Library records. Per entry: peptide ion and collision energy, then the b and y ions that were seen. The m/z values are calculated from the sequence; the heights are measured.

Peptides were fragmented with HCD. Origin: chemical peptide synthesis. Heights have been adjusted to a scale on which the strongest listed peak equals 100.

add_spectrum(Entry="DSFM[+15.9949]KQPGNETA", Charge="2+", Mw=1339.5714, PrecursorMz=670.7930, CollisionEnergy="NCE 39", x=np.array([191.103, 203.066, 320.145, 350.135, 377.165, 425.692, 434.188, 454.203, 491.210, 497.170, 511.224, 575.745, 588.262, 625.265, 716.321, 753.324, 844.416, 850.376, 907.398, 991.451, 1021.441, 1150.483]), int=np.array([100, 33, 3, 55, 1, 1, 5, 15, 4, 35, 3, 1, 79, 9, 2, 36, 8, 2, 4, 2, 2, 1]), ann=["y2", "b2", "y3", "b3", "b6++", "b7++", "y4", "b8++", "y5", "b4", "b9++", "b10++", "y6", "b5", "y7", "b6", "y8", "b7", "b8", "y9", "b9", "b10"])

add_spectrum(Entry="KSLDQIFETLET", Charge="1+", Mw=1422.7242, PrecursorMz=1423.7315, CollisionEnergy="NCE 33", x=np.array([216.134, 329.218, 444.245, 572.304, 685.388, 832.456, 961.499, 980.494, 1062.547, 1175.631, 1304.673]), int=np.array([3, 11, 30, 38, 100, 50, 55, 2, 46, 35, 29]), ann=["b2", "b3", "b4", "b5", "b6", "b7", "b8", "y8", "b9", "b10", "b11"])

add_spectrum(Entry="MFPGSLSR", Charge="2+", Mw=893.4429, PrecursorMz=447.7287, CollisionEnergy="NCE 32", x=np.array([175.119, 262.151, 279.116, 308.674, 375.235, 382.208, 462.267, 519.289, 616.341, 763.410]), int=np.array([13, 3, 6, 75, 3, 2, 13, 48, 100, 4]), ann=["y1", "y2", "b2", "y6++", "y3", "y7++", "y4", "y5", "y6", "y7"])

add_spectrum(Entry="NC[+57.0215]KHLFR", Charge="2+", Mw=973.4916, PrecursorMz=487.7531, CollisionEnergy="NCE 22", x=np.array([175.119, 275.081, 322.187, 403.176, 430.732, 435.271, 572.330, 653.319, 700.425]), int=np.array([18, 61, 17, 15, 46, 19, 100, 17, 68]), ann=["y1", "b2", "y2", "b3", "y6++", "y3", "y4", "b5", "y5"])

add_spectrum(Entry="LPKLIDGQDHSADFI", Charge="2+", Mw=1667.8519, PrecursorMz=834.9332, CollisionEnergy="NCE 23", x=np.array([211.144, 279.170, 339.239, 452.323, 552.266, 559.304, 565.407, 602.820, 638.338, 680.434, 689.325, 695.852, 729.865, 769.386, 778.391, 804.352, 865.514, 980.541, 989.432, 1104.459, 1117.600, 1217.543, 1330.627, 1390.696, 1458.722]), int=np.array([5, 6, 13, 15, 3, 4, 15, 3, 19, 29, 7, 74, 34, 100, 41, 5, 7, 10, 30, 16, 9, 13, 9, 3, 3]), ann=["b2", "y2", "b3", "b4", "y5", "b10++", "b5", "b11++", "b12++", "b6", "y6", "b13++", "y13++", "b14++", "y14++", "y7", "b8", "b9", "y9", "y10", "b10", "y11", "y12", "b13", "y13"])

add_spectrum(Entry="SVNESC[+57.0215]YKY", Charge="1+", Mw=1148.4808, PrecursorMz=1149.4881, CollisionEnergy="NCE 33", x=np.array([187.108, 301.151, 310.176, 430.193, 473.239, 517.225, 633.270, 677.256, 720.302, 840.319, 849.345, 963.388]), int=np.array([24, 67, 100, 96, 49, 59, 81, 30, 91, 29, 28, 60]), ann=["b2", "b3", "y2", "b4", "y3", "b5", "y4", "b6", "y5", "b7", "y6", "y7"])

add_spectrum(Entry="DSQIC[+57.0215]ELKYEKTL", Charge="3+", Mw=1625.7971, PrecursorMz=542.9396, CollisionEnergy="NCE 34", x=np.array([132.102, 203.066, 233.150, 331.125, 361.245, 391.226, 444.209, 447.768, 490.287, 512.290, 592.305, 648.847, 653.350, 712.876, 781.445, 894.529, 1023.572, 1183.603]), int=np.array([48, 53, 90, 21, 33, 15, 4, 17, 13, 10, 100, 59, 35, 8, 32, 16, 13, 16]), ann=["y1", "b2", "y2", "b3", "y3", "y6++", "b4", "y7++", "y4", "y8++", "y9++", "y10++", "y5", "y11++", "y6", "y7", "y8", "y9"])

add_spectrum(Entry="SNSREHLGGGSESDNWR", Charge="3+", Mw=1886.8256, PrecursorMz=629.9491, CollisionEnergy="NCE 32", x=np.array([175.119, 202.082, 287.633, 289.114, 356.162, 361.198, 412.704, 441.215, 445.215, 469.726, 475.241, 498.236, 541.752, 574.258, 589.265, 590.268, 606.274, 649.790, 657.795, 677.300, 707.303, 711.317, 722.316, 764.325, 800.367, 806.343, 824.401, 843.883, 857.364, 881.422, 893.375, 900.904, 938.444, 950.396, 995.465, 1007.418, 1064.439, 1082.497, 1177.523, 1211.540]), int=np.array([9, 7, 1, 1, 75, 5, 29, 24, 4, 14, 32, 13, 9, 13, 6, 10, 9, 3, 3, 36, 7, 100, 1, 3, 2, 18, 7, 14, 2, 2, 13, 2, 2, 14, 2, 29, 90, 1, 10, 1]), ann=["y1", "b2", "b5++", "b3", "b6++", "y2", "b7++", "b8++", "b4", "b9++", "y3", "b10++", "b11++", "b5", "y11++", "y4", "b12++", "b13++", "y12++", "y5", "b14++", "b6", "y13++", "b15++", "y14++", "y6", "b7", "y15++", "b16++", "b8", "y7", "y16++", "b9", "y8", "b10", "y9", "y10", "b11", "y11", "b12"])

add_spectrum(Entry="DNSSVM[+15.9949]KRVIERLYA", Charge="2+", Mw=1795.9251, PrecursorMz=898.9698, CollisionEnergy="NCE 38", x=np.array([230.077, 253.118, 317.109, 404.141, 522.303, 574.351, 651.346, 740.919, 764.430, 841.456, 863.499]), int=np.array([100, 34, 32, 17, 70, 92, 27, 24, 29, 35, 68]), ann=["b2", "y2", "b3", "b4", "y4", "y9++", "y5", "y12++", "y6", "y14++", "y7"])

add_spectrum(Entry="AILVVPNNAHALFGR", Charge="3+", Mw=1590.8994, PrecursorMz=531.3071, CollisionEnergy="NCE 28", x=np.array([175.119, 185.128, 232.140, 298.213, 350.698, 379.209, 386.217, 397.281, 443.238, 492.293, 496.349, 500.260, 548.786, 563.330, 598.320, 647.854, 700.389, 704.396, 771.426, 885.469, 999.512, 1029.584, 1096.565, 1195.633]), int=np.array([1, 30, 2, 20, 1, 2, 1, 8, 1, 1, 1, 3, 100, 2, 40, 8, 2, 11, 1, 1, 1, 1, 7, 1]), ann=["y1", "b2", "y2", "b3", "y6++", "y3", "y7++", "b4", "y8++", "y4", "b5", "y9++", "y10++", "y5", "y11++", "y12++", "y6", "y13++", "y7", "y8", "y9", "b10", "y10", "y11"])

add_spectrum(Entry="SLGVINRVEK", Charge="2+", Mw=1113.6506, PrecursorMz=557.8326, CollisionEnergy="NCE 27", x=np.array([147.113, 201.123, 258.145, 276.155, 357.213, 370.724, 375.224, 379.730, 420.259, 429.264, 457.775, 470.297, 484.780, 514.317, 531.325, 584.340, 645.368, 740.441, 758.452, 839.510, 857.520, 914.542, 968.552]), int=np.array([21, 42, 54, 11, 25, 2, 3, 4, 1, 11, 99, 4, 3, 22, 11, 1, 36, 10, 85, 14, 11, 100, 27]), ann=["y1", "b2", "b3", "y2", "b4", "b7++", "y3", "y6++", "b8++", "y7++", "y8++", "b5", "b9++", "y9++", "y4", "b6", "y5", "b7", "y6", "b8", "y7", "y8", "b9"])

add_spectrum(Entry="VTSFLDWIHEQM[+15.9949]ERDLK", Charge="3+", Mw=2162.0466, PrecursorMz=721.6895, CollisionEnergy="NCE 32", x=np.array([147.113, 201.123, 260.197, 288.155, 375.224, 435.224, 531.325, 601.285, 657.827, 660.367, 750.867, 807.403, 808.380, 864.922, 894.922, 935.461, 938.457, 981.973, 1032.496, 1064.504, 1201.563, 1314.647]), int=np.array([30, 87, 48, 5, 7, 5, 15, 39, 16, 9, 51, 8, 67, 64, 4, 19, 37, 100, 48, 25, 38, 8]), ann=["y1", "b2", "y2", "b3", "y3", "b4", "y4", "y9++", "y10++", "y5", "y11++", "y6", "y12++", "y13++", "b14++", "y7", "y14++", "y15++", "y16++", "y8", "y9", "y10"])

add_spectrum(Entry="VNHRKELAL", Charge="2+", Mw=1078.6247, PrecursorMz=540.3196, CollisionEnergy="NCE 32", x=np.array([132.102, 203.139, 214.119, 382.712, 433.764, 439.254, 474.772, 490.785, 507.279, 635.374, 729.462, 764.416, 866.521, 877.500, 980.564]), int=np.array([14, 17, 10, 28, 21, 60, 100, 43, 7, 9, 8, 16, 32, 11, 9]), ann=["y1", "y2", "b2", "b6++", "y7++", "b7++", "b8++", "y8++", "b4", "b5", "y6", "b6", "y7", "b7", "y8"])